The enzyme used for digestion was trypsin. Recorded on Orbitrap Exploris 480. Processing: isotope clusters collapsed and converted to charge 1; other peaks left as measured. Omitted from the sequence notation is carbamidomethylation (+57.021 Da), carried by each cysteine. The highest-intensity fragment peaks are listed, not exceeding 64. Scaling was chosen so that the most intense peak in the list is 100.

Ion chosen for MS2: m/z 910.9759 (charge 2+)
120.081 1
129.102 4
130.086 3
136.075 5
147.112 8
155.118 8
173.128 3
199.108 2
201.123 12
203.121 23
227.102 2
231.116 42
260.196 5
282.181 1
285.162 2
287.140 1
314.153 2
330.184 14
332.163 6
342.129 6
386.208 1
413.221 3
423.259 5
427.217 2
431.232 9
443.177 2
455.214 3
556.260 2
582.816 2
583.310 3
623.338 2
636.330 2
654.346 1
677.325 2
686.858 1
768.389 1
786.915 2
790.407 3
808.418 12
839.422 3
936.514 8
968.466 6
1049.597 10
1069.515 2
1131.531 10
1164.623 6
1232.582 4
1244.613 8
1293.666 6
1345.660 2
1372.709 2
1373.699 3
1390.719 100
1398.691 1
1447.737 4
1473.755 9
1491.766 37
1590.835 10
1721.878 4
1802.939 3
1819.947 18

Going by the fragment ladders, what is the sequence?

Precursor (2+) at m/z 910.9759: neutral mass 1819.937 Da.

y series, read from the C-terminus, starting from water plus a proton (19.018):
y1 147.112: +128.094 = K
y2 260.196: +113.084 = L/I
y3 423.259: +163.063 = Y
y5 623.338: +200.079 = perhaps A + E (order unknown)
y7 808.418: +185.080 = perhaps A + N, or G + Q (order unknown)
y8 936.514: +128.096 = K
y9 1049.597: +113.083 = L/I
y10 1164.623: +115.026 = D
y11 1293.666: +129.043 = E
y12 1390.719: +97.053 = P
y13 1491.766: +101.047 = T
y14 1590.835: +99.069 = V
y15 1721.878: +131.043 = M
From: last y ion; to: whole peptide (MH+); difference: 99.07 = V

The b series goes from the N-terminus, and its starting value is a proton (1.007):
b2 231.116: +230.109 = perhaps E + T, or M + V (order unknown)
b3 330.184: +99.068 = V
b4 431.232: +101.048 = T
b? 1398.691: +967.459 = a gap (residues unknown)
Last b ion to whole peptide (MH+, less water): 404.24 = a gap (residues unknown)

Putting the steps together: VMVTPEDLK[gap 185.080][gap 200.079]YLK. This is not a full sequence. I and L are not distinguished.

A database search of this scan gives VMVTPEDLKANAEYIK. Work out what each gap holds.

185.080 Da is AN, whose residues add up to 185.080.
200.079 Da is AE, whose residues add up to 200.080.
Its calculated mass is 1819.939 Da, and the precursor gives 1819.937.

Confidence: 99%
Fragment assignments: {"y1-H2O+": 129.102, "y1-NH3+": 130.086, "immonium Y": 136.075, "y1+": 147.112, "int. VT-CO": 173.128, "int. TP": 199.108, "int. VT": 201.123, "a2+": 203.121, "int. PE": 227.102, "b2+": 231.116, "y2+": 260.196, "int. MVT-H2O": 314.153, "b3+": 330.184, "int. MVT": 332.163, "int. PED": 342.129, "b4-H2O+": 413.221, "y3+": 423.259, "int. VTPE": 427.217, "b4+": 431.232, "int. TPED": 443.177, "int. PEDL": 455.214, "y10++": 582.816, "int. PEDLK": 583.310, "y5+": 623.338, "int. PEDLKA": 654.346, "y12-H2O++": 686.858, "y14-H2O++": 786.915, "y7-H2O+": 790.407, "y7+": 808.418, "y8+": 936.514, "y9+": 1049.597, "y10+": 1164.623, "y11+": 1293.666, "y12-H2O+": 1372.709, "y12-NH3+": 1373.699, "y12+": 1390.719, "b13+": 1398.691, "y13-H2O+": 1473.755, "y13+": 1491.766, "y14+": 1590.835, "y15+": 1721.878}